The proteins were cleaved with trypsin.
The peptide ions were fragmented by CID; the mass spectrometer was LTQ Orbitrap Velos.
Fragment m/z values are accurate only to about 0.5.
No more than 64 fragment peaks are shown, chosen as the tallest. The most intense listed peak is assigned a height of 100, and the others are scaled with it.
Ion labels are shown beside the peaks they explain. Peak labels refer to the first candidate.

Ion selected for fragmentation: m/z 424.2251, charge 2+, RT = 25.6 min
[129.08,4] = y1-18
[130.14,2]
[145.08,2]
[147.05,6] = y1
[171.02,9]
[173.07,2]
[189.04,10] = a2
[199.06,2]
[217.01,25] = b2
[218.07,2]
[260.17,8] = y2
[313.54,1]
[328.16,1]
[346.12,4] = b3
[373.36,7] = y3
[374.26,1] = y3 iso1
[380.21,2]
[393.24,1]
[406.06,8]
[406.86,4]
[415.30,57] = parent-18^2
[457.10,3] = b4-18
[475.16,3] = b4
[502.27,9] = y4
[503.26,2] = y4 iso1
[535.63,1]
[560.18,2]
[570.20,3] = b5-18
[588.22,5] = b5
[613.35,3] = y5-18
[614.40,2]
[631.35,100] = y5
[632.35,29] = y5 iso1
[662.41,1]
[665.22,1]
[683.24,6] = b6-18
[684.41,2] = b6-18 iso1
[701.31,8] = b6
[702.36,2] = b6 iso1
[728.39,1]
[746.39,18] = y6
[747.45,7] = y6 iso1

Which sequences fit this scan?
TDEEILK
Confidence: firm, 99%

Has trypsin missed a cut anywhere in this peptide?
Zero.

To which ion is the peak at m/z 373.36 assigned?
Assignment for m/z 373.36: y3, i.e. the last 3 residues (ILK), charge 1+.

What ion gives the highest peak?
m/z 631.35 represents y5, namely the last 5 residues (EEILK), charge 1+.

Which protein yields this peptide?
DNA-directed RNA polymerase subunit beta (rpoB, A0A7W8E3P8, Granulicella aggregans), residues 276 to 282 (other genes whose proteins hold it: 1).